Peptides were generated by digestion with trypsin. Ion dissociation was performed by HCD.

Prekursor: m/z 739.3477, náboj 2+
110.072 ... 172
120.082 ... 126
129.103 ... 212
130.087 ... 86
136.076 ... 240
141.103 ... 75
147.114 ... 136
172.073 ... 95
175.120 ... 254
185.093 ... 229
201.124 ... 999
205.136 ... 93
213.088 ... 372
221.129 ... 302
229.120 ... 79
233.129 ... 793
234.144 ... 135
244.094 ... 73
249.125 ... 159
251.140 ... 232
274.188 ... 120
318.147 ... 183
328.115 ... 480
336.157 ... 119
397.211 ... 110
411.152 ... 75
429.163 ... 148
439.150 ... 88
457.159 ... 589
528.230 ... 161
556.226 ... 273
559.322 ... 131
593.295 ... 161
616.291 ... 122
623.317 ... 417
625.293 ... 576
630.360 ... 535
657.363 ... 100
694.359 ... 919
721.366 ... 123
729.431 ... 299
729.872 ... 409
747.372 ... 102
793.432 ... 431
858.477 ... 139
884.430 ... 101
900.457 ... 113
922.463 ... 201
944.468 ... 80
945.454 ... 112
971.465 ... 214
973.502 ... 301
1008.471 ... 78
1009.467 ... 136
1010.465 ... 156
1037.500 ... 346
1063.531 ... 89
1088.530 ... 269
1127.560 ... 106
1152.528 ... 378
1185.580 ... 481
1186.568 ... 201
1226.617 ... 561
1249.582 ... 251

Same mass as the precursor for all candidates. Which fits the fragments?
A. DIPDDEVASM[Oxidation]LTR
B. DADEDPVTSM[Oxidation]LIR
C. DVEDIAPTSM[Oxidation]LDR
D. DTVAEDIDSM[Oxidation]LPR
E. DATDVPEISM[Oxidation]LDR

Final answer: A, DIPDDEVASM[Oxidation]LTR.

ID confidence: almost certain
Peak identities:
* 175.120 = y1
* 623.317 = y5
* 694.359 = y6
* 793.432 = y7
* 397.211 = y7++
* 922.463 = y8
* 1037.500 = y9
* 1152.528 = y10
* 1249.582 = y11
* 625.293 = y11++
* 229.120 = b2
* 556.226 = b5
* 559.322 = y5-CH4SO
* 630.360 = y6-CH4SO
* 729.431 = y7-CH4SO
* 858.477 = y8-CH4SO
* 973.502 = y9-CH4SO
* 1088.530 = y10-CH4SO
* 1185.580 = y11-CH4SO
* 593.295 = y11-CH4SO++
* 616.291 = y11-H2O++
* 201.124 = a2
* 528.230 = a5
* 328.115 = internal PDD
* 457.159 = internal PDDE